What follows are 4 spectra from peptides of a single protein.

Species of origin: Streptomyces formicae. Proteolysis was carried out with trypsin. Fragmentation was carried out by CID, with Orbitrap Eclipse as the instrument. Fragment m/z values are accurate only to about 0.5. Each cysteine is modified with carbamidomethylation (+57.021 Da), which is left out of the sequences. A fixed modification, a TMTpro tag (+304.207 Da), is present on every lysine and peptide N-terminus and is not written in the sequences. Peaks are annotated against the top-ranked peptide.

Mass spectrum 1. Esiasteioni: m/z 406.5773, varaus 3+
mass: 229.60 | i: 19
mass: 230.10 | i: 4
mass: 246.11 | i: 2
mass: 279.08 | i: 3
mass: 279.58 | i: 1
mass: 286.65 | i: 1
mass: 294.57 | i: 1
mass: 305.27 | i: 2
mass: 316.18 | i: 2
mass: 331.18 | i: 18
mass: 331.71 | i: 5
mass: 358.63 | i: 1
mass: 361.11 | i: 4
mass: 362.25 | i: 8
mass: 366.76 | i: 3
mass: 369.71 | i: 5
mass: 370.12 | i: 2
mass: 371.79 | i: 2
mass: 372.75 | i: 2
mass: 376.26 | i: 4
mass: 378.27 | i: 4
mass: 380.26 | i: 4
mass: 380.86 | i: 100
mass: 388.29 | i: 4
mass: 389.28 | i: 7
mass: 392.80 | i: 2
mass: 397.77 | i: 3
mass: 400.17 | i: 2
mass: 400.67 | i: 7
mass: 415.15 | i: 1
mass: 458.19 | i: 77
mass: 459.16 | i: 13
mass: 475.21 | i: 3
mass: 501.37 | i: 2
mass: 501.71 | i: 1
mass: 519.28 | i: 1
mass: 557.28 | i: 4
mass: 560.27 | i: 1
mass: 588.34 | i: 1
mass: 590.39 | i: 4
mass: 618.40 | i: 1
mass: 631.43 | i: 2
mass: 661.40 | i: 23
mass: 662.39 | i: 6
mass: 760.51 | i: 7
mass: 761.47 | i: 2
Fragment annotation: {"y4(2+)": 229.60, "y2": 246.11, "y5(2+)": 279.08, "b4(2+)": 331.18, "y3": 361.11, "b5(2+)": 380.86, "y4": 458.19, "y4 13C": 459.16, "y5": 557.28, "b3": 590.39, "b4": 661.40, "b4 13C": 662.39, "b5": 760.51, "b5 13C": 761.47}
Suggested sequence: LTAAVPDAR
Assignment confidence: 0.99

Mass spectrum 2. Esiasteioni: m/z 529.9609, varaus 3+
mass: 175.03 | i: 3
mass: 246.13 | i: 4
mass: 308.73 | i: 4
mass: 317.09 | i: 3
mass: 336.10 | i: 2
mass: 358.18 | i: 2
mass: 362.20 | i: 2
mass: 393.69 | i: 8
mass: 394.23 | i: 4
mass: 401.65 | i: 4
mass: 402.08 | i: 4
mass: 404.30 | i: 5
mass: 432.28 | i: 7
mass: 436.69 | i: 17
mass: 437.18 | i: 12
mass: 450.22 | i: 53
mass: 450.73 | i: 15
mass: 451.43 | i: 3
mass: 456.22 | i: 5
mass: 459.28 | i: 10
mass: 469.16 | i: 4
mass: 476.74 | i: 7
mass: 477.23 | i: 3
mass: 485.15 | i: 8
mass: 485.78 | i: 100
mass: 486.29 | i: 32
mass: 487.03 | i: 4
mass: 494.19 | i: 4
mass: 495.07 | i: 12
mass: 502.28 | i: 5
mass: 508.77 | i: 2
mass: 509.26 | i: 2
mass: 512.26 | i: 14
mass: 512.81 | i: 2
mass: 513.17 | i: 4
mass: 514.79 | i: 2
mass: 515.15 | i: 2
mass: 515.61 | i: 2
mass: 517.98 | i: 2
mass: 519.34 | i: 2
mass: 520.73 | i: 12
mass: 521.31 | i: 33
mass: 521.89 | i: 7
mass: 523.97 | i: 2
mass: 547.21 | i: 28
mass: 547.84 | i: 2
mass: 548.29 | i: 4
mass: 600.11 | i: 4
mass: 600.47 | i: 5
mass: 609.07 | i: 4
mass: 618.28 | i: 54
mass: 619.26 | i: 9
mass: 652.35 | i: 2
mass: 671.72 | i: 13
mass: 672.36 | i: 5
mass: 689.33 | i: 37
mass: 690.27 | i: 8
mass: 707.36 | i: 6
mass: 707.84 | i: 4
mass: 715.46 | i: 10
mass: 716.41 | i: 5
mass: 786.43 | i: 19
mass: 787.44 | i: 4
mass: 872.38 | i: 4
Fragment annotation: {"y1": 175.03, "y2": 246.13, "b5(2+) or y8-NH3(2+)": 393.69, "y8(2+)": 401.65, "b1": 404.30, "y4": 432.28, "b6(2+)": 450.22, "y9(2+)": 459.28, "b7(2+)": 485.78, "y10(2+)": 495.07, "b8-H2O(2+)": 512.26, "b8(2+)": 521.31, "y5": 547.21, "b3": 600.47, "y6": 618.28, "y6 13C": 619.26, "b11(2+)": 671.72, "y7": 689.33, "y7 13C": 690.27, "b12(2+)": 707.36, "b5": 786.43, "b5 13C": 787.44}
Suggested sequence: VPVADLAADDAAR
Assignment confidence: 0.99

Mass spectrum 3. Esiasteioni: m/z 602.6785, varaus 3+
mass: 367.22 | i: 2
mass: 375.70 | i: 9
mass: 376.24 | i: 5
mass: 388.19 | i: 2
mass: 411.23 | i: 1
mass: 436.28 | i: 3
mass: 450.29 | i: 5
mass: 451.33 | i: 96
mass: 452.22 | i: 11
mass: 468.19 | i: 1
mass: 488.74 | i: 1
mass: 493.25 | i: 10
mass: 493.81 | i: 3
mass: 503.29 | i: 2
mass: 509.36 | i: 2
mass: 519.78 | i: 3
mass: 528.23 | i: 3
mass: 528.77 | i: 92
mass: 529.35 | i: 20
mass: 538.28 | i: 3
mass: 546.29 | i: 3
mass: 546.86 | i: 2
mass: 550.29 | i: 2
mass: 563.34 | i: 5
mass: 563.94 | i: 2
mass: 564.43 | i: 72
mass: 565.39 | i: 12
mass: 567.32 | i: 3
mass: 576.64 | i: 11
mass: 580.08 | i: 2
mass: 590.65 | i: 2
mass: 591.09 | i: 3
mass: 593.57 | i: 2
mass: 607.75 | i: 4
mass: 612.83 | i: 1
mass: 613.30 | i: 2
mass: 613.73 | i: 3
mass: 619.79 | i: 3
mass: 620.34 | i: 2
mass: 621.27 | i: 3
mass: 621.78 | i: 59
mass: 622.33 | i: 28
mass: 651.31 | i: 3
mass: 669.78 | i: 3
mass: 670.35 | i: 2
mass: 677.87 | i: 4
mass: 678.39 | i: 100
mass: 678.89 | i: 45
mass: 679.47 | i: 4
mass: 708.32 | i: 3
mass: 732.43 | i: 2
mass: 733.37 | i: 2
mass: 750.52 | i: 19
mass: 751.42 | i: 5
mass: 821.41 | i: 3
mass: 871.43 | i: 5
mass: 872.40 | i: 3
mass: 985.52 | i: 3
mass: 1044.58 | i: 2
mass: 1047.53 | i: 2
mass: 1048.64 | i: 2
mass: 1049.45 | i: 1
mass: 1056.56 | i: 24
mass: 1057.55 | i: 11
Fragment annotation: {"y3(2+)": 375.70, "b6(2+)": 436.28, "y1": 451.33, "y1 13C": 452.22, "b7(2+)": 493.25, "b2": 509.36, "b8-H2O(2+)": 519.78, "b8(2+)": 528.77, "y2": 564.43, "y2 13C": 565.39, "b9(2+)": 621.78, "b4": 651.31, "b10(2+)": 678.39, "b5": 708.32, "y3": 750.52, "y3 13C": 751.42, "b6": 871.43, "b6 13C": 872.40, "b7": 985.52, "b8": 1056.56, "b8 13C": 1057.55}
Suggested sequence: GFAAGYNAWLK
Assignment confidence: 0.99

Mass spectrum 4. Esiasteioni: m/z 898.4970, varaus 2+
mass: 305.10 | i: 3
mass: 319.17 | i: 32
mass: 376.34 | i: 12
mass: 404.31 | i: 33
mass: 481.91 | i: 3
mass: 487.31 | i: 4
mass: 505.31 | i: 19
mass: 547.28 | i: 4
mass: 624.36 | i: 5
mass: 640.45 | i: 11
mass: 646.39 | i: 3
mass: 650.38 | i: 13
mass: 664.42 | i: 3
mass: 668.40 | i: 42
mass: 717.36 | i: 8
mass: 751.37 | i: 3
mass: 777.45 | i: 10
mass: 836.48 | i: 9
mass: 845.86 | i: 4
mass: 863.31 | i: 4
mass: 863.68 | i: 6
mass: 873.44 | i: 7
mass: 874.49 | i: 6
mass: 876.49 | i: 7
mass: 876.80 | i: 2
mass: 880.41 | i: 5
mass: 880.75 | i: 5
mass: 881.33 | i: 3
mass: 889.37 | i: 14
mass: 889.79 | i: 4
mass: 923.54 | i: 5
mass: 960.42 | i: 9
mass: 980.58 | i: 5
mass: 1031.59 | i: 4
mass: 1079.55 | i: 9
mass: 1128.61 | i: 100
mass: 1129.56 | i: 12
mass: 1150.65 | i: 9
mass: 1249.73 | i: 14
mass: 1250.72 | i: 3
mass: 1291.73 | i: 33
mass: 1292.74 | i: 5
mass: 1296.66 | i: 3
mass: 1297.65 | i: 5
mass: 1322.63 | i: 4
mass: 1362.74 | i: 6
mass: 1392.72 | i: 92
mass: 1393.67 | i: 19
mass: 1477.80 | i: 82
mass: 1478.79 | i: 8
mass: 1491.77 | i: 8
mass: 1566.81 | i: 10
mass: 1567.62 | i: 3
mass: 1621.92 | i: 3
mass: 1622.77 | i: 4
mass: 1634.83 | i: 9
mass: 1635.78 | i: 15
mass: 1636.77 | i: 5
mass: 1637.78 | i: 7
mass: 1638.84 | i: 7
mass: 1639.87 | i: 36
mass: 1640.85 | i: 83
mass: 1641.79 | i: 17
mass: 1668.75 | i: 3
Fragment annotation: {"y3": 319.17, "a1": 376.34, "b1": 404.31, "b2-H2O": 487.31, "b2": 505.31, "y5": 547.28, "a3": 640.45, "y6": 646.39, "b3-H2O": 650.38, "b3": 668.40, "y7": 717.36, "b5": 836.48, "y9": 873.44, "prec-H2O(2+)": 889.37, "b6": 923.54, "y10": 960.42, "b7": 980.58, "y11": 1031.59, "b8": 1079.55, "y12": 1128.61, "y12 13C": 1129.56, "b9": 1150.65, "b10": 1249.73, "b10 13C": 1250.72, "y13": 1291.73, "y13 13C": 1292.74, "b11": 1362.74, "y14": 1392.72, "y14 13C": 1393.67, "b12": 1477.80, "b12 13C": 1478.79, "b14": 1621.92}
Suggested sequence: VTYPASGVAVLDGSR
Assignment confidence: 0.99

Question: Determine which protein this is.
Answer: Penicillin amidase (KY5_7669c, A0A291QME1).

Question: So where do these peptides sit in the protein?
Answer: GFAAGYNAWLK (146-156), VTYPASGVAVLDGSR (458-472), VPVADLAADDAAR (567-579), LTAAVPDAR (630-638).

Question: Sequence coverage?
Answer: The covered part amounts to 48 of 800 residues (6%).